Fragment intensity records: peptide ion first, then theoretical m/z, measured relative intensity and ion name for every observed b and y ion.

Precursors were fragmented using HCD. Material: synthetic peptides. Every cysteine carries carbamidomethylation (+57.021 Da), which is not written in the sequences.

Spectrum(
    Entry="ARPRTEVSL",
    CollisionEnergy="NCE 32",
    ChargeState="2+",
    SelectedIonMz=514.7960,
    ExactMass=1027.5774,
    mz=np.array([801.446, 356.198, 219.134, 449.249, 228.146, 132.102, 405.733, 241.153, 291.677, 479.277]),
    intensity=np.array([100, 57, 54, 29, 25, 21, 14, 7, 4, 4]),
    annotation=["y7", "b6++", "y2", "b8++", "b2", "y1", "b7++", "b4++", "b5++", "y8++"]
)

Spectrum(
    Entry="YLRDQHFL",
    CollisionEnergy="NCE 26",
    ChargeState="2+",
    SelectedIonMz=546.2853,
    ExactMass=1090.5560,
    mz=np.array([480.738, 407.204, 813.400, 279.170, 548.283, 676.341, 544.288, 416.229, 815.416, 132.102, 277.155, 433.256]),
    intensity=np.array([100, 95, 69, 30, 28, 17, 8, 6, 6, 3, 2, 2]),
    annotation=["b7++", "b6++", "b6", "y2", "b4", "b5", "y4", "y3", "y6", "y1", "b2", "b3"]
)

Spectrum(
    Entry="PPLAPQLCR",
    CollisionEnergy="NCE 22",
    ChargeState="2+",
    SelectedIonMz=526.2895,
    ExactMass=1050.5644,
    mz=np.array([477.763, 673.345, 379.234, 954.519, 744.382, 857.466, 308.197, 337.176, 195.113, 175.119, 429.237, 372.695, 877.460]),
    intensity=np.array([100, 40, 26, 23, 15, 15, 8, 7, 5, 2, 2, 1, 1]),
    annotation=["y8++", "y5", "b4", "y8", "y6", "y7", "b3", "y5++", "b2", "y1", "y7++", "y6++", "b8"]
)

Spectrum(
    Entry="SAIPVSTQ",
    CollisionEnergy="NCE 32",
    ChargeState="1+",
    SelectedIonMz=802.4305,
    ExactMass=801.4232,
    mz=np.array([531.277, 147.076, 335.156, 369.213, 248.124, 272.160, 644.361, 159.076, 468.282, 555.314]),
    intensity=np.array([100, 22, 21, 11, 10, 7, 5, 2, 2, 2]),
    annotation=["y5", "y1", "y3", "b4", "y2", "b3", "y6", "b2", "b5", "b6"]
)

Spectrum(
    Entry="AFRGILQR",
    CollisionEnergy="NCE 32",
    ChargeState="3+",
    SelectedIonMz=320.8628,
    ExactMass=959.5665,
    mz=np.array([175.119, 303.178, 416.262, 445.272, 586.367, 432.235, 371.738, 545.319, 375.214, 529.346, 188.111, 219.113]),
    intensity=np.array([100, 99, 92, 75, 47, 42, 25, 21, 20, 8, 2, 2]),
    annotation=["y1", "y2", "y3", "y7++", "y5", "b4", "y6++", "b5", "b3", "y4", "b3++", "b2"]
)

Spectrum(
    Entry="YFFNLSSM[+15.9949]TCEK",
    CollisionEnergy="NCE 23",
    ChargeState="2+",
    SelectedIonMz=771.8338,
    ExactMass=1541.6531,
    mz=np.array([858.333, 311.139, 1232.529, 1085.460, 616.768, 971.417, 771.301, 685.334, 458.207, 572.250, 537.234, 684.269, 690.302, 436.186, 147.113, 276.155, 1379.597, 1006.434, 1396.555, 543.234]),
    intensity=np.array([100, 57, 51, 40, 37, 32, 30, 22, 15, 15, 11, 9, 9, 6, 5, 4, 4, 2, 2, 1]),
    annotation=["y7", "b2", "y10", "y9", "y10++", "y8", "y6", "b5", "b3", "b4", "y4", "y5", "y11++", "y3", "y1", "y2", "y11", "b8", "b11", "y9++"]
)

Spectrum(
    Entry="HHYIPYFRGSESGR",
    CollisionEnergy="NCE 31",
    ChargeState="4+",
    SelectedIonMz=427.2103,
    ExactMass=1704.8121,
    mz=np.array([578.281, 529.754, 275.125, 438.188, 448.215, 385.856, 319.172, 551.273, 592.269, 175.119, 374.688]),
    intensity=np.array([100, 37, 26, 23, 19, 10, 6, 6, 5, 3, 2]),
    annotation=["y10++", "y9++", "b2", "b3", "y4", "y10+++", "y3", "b4", "y6", "y1", "y7++"]
)

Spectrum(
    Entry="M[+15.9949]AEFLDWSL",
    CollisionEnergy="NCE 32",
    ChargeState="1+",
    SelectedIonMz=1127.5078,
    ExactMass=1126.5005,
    mz=np.array([348.122, 219.080, 495.191, 723.302, 608.275, 405.213, 909.381, 219.134]),
    intensity=np.array([100, 83, 49, 27, 15, 7, 6, 2]),
    annotation=["b3", "b2", "b4", "b6", "b5", "y3", "b7", "y2"]
)